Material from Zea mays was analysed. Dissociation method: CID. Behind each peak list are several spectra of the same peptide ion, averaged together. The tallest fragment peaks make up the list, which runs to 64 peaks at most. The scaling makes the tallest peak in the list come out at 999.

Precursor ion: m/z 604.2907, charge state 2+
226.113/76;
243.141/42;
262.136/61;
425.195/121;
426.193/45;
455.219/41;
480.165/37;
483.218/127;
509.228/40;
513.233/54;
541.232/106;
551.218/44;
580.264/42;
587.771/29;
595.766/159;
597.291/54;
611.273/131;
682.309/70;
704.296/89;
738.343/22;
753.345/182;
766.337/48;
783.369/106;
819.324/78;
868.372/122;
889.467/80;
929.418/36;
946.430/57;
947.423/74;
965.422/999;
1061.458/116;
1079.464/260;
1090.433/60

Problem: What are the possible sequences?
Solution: KNPDAAWYDK [near certain, 99%]

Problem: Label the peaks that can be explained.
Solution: b(2)-NH3 (226.11); b(2) (243.14); y(2) (262.14); y(3) (425.20); y(3) 13C (426.19); b(4) (455.22); y(8)²⁺ (483.22); b(5)-NH3 (509.23); internal-PDAAW (541.23); b(6)-NH3 (580.26); prec-NH3²⁺ (595.77); b(6) (597.29); y(4) (611.27); y(5) (682.31); internal-PDAAWY (704.30); y(6) (753.35); b(7)-NH3 (766.34); b(7) (783.37); y(7) (868.37); b(8) (946.43); y(8) (965.42); b(9) (1061.46); y(9) (1079.46)

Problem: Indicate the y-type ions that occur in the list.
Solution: y2, y3, y4, y5, y6, y7, y8 and y9.

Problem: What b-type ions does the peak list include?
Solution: b2, b4, b6, b7, b8 and b9.